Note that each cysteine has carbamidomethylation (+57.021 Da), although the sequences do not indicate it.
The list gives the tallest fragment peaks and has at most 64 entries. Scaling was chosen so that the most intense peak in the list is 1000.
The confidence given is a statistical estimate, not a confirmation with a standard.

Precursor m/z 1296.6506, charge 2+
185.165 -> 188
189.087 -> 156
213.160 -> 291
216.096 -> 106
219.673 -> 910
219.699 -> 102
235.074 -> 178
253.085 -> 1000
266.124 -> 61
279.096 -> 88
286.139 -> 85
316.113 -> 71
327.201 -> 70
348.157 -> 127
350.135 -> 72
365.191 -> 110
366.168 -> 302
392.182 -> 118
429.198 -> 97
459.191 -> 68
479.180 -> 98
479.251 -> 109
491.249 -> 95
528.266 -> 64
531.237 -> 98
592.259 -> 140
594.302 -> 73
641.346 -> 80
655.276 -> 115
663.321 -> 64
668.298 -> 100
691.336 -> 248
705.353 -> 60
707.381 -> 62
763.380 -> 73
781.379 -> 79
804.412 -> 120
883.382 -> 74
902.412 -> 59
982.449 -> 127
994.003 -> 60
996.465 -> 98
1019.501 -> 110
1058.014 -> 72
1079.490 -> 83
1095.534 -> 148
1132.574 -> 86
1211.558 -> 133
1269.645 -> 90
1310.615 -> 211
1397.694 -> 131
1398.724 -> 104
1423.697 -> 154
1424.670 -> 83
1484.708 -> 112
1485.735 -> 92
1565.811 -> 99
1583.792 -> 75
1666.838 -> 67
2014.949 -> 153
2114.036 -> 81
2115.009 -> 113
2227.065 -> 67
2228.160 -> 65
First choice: VLYDAEISQIHQSVTDTNVILSM(+15.99)
Estimated probability: 0.99
Chemical formula: C112H182N28O40S
Theoretical neutral mass: 2591.2789 Da
Mass error: +3.0 ppm
Explained intensity: 51%
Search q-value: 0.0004
From protein: Keratin, type II cytoskeletal 2 epidermal (KRT2, P35908)
Position in protein: 315-337
Taxon: Homo sapiens
Termini: one end was not made by the enzyme
Assignments:
185.165: a2
189.087: y2-CH4SO
213.160: b2
216.096: internal SQ
235.074: y2-H2O
253.085: y2
266.124: internal HQ
279.096: internal YD
316.113: internal DAE
327.201: internal NVI
348.157: y3-H2O
350.135: internal YDA
366.168: y3
392.182: internal LYD
429.198: internal DAEI
479.251: y4
491.249: b4
691.336: b6
804.412: b7
1019.501: b9
1132.574: b10
1269.645: b11
1397.694: b12
1565.811: b14-H2O
1583.792: b14
1666.838: b15-H2O
2014.949: b18
2114.036: b19

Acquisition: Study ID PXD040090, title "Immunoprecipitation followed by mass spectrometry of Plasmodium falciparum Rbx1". Derived from Plasmodium falciparum 3D7. Sample details: treatment: Myc-Trap immunoprecipitation; extract: anti-Myc immunoprecipitate eluate. The proteins were cleaved with trypsin. Acquisition details: instrument Q Exactive HF, fragmentation HCD.